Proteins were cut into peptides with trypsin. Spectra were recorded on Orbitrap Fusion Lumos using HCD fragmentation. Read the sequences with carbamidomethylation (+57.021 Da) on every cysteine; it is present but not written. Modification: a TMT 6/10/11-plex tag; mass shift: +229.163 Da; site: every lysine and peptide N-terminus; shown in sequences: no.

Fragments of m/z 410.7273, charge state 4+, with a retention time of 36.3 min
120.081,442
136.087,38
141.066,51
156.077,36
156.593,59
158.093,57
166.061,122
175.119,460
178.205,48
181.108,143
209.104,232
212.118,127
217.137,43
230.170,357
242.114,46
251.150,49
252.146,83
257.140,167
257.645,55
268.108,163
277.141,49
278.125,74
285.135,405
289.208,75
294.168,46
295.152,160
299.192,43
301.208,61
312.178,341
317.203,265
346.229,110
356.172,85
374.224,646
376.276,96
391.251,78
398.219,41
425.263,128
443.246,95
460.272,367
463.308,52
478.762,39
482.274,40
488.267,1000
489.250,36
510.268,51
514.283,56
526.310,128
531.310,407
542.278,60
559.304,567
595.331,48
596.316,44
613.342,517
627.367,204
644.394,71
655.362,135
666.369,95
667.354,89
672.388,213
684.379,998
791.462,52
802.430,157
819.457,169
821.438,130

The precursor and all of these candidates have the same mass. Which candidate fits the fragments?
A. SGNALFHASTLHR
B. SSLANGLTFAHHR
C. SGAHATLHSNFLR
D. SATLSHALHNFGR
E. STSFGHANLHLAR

A; SGNALFHASTLHR. b and y ion matches: 16 for A, 5 for B, 3 for C, 2 for D and 2 for E.

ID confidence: confident, 99%
Interpreted peaks: b3 = 488.267, y6 = 684.379, b2 = 374.224, b4 = 559.304, y5 = 613.342, y1 = 175.119, F immonium = 120.081, a4 = 531.310, int(FH) = 285.135, a3 = 460.272, tag ion = 230.170, y2 = 312.178, b1 = 317.203, int(HA) = 209.104, b5 = 672.388, b6 = 819.457, int(FH-CO) = 257.140, y2-NH3 = 295.152, b6-NH3 = 802.430, int(HA-CO) = 181.108, b5-NH3 = 655.362, y7 = 821.438, y3 = 425.263, y4 = 526.310, a2 = 346.229, y6-H2O = 666.369, y6-NH3 = 667.354, int(FHA) = 356.172, a1 = 289.208, a5 = 644.394, b4-NH3 = 542.278, y2++ = 156.593, y1-NH3 = 158.093, b8++ = 514.283, a6 = 791.462, int(LH) = 251.150, y5-H2O = 595.331, y2-H2O = 294.168, y5-NH3 = 596.316, int(LFH) = 398.219, b7++ = 478.762